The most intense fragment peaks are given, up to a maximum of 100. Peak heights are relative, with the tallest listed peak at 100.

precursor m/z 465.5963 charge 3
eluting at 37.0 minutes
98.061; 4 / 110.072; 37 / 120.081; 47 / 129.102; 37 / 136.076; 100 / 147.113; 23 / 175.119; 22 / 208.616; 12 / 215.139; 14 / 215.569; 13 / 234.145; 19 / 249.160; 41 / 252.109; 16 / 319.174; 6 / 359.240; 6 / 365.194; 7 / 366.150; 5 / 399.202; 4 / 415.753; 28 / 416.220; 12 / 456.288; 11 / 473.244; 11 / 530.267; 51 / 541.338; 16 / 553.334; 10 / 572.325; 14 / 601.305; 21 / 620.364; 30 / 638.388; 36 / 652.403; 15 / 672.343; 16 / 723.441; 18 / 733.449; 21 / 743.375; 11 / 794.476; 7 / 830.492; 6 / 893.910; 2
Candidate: KLVDPVAAAGGPGSR
Chance of being right: 99%
PTMs: none; Error: -0.5 ppm; Intensity explained: 29%; Cleavages seen: 9 of 14; Source protein: CD2 antigen cytoplasmic tail-binding protein 2 (Cd2bp2, Q9CWK3); Species: Mus musculus; Neutral mass: 1393.767 Da; Order not shown by the fragments: K1-P5, G13-S14
Labelled peaks: y1 175.119, y4^2 208.616, y3 319.174, y4-NH3 399.202, y4 416.220, y5 473.244, y6 530.267, b5 553.334, y7 601.305, b6 652.403, y8 672.343, b7 723.441, y9 743.375, b8 794.476

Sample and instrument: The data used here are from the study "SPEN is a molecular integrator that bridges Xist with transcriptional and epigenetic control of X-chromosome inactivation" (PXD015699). The analysed material came from Mus musculus. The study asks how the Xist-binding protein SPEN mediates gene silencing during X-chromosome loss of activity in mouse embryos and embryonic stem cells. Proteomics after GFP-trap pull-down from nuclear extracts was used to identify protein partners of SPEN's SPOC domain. The sample: material: nuclear extract; extract: GFP-trap immunoprecipitate. The enzyme used for digestion was trypsin. Data were collected with HCD fragmentation on Q Exactive HF-X.